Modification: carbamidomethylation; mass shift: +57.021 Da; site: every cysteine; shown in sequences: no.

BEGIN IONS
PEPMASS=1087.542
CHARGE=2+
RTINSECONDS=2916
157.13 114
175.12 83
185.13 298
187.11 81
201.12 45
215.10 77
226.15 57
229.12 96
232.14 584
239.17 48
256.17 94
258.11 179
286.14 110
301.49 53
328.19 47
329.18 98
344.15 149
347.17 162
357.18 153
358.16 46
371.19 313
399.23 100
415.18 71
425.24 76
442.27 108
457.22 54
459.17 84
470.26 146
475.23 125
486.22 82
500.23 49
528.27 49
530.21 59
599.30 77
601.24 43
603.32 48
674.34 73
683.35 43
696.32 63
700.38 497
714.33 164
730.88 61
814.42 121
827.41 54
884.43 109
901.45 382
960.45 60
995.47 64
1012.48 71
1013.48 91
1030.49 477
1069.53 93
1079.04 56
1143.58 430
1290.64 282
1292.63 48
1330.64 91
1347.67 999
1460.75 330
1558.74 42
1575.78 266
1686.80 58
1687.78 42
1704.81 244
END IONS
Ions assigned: 175.12 is y(1) +R | 232.14 is y(2) +G | 347.17 is y(3) +D | 475.23 is y(4) +Q | 603.32 is y(5) +K | 700.38 is y(6) +P | 814.42 is y(7) +N | 901.45 is y(8) +S | 1030.49 is y(9) +E | 1143.58 is y(10) +I | 1290.64 is y(11) +F | 1347.67 is y(12) +G | 674.34 is y(12)^2 | 1460.75 is y(13) +L | 730.88 is y(13)^2 | 1575.78 is y(14) +D | 1704.81 is y(15) +E | 995.47 is y(18)^2 +ADV | 185.13 is b(2) +LA | 256.17 is b(3) +A | 371.19 is b(4) +D | 470.26 is b(5) +V | 599.30 is b(6) +E | 714.33 is b(7) +D | 884.43 is b(9) +LG | 683.35 is y(6)-NH3 | 1012.48 is y(9)-H2O | 1330.64 is y(12)-NH3 | 1558.74 is y(14)-NH3 | 1686.80 is y(15)-H2O | 1687.78 is y(15)-NH3 | 696.32 is b(7)-H2O | 157.13 is a(2) | 442.27 is a(5) | 187.11 is internal-DV-CO | 201.12 is internal-VE-CO | 215.10 is internal-DV | 226.15 is internal-PK | 229.12 is internal-VE | 258.11 is internal-AAD | 286.14 is internal-ADV | 344.15 is internal-DVE | 357.18 is internal-AADV | 358.16 is internal-EDL | 415.18 is internal-ADVE | 459.17 is internal-DVED
Putative peptide: LAADVEDLGFIESNPKQDGR (0.99)
Mods: none; Chemical formula: C93H148N26O34; Explained intensity: 88%; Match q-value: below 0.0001; From protein: Translation initiation factor IF-3 (infC, A0ABY6I2H1); Residues: 163-182

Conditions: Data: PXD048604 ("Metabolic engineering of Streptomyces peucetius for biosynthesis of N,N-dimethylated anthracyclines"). Species: Streptomyces peucetius subsp. caesius. Protease for the digest: trypsin. The spectra come from Q Exactive HF, and fragmentation was by HCD.